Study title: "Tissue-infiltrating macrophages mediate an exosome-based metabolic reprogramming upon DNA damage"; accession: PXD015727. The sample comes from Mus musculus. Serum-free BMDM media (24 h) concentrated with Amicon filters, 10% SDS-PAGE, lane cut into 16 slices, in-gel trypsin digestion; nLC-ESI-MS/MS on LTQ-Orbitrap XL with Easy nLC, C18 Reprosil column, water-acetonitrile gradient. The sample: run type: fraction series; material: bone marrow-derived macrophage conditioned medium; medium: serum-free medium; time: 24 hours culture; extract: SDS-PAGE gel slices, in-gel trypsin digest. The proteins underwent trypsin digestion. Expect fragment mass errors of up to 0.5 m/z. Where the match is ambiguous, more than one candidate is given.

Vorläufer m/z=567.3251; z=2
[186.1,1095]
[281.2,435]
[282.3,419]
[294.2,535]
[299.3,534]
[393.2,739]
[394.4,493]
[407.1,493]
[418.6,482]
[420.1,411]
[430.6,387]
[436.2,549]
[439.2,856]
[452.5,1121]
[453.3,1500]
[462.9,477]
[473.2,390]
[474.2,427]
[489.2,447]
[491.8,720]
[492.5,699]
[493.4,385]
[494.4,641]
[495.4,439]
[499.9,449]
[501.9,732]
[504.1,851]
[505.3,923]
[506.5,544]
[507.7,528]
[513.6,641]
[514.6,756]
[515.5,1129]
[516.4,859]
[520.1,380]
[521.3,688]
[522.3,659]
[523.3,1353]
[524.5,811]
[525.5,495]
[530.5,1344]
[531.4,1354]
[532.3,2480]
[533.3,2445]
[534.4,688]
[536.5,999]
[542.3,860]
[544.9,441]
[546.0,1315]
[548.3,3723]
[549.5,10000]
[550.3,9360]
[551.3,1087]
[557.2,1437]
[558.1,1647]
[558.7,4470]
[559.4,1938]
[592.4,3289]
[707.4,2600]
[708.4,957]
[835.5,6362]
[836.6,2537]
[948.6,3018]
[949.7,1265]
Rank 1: [Carbamidomethyl]-KIKDSTAASR
Posterior probability: 75%
Next best: K[Carbamidomethyl]IKDSTAASR (prob. 10%)
The doubt is over which residue is modified.
Protein's organism: Mus musculus | Neutral mass: 1132.636 Da
Fragment matches, taking the likeliest candidate: 186.1 is b1; 281.2 is b2-H2O; 299.3 is b2; 505.3 is y5; 542.3 is b4; 558.7 is p-H2O^2+; 592.4 is y6; 707.4 is y7; 708.4 is y7 isotope; 835.5 is y8; 836.6 is y8 isotope; 948.6 is y9; 949.7 is y9 isotope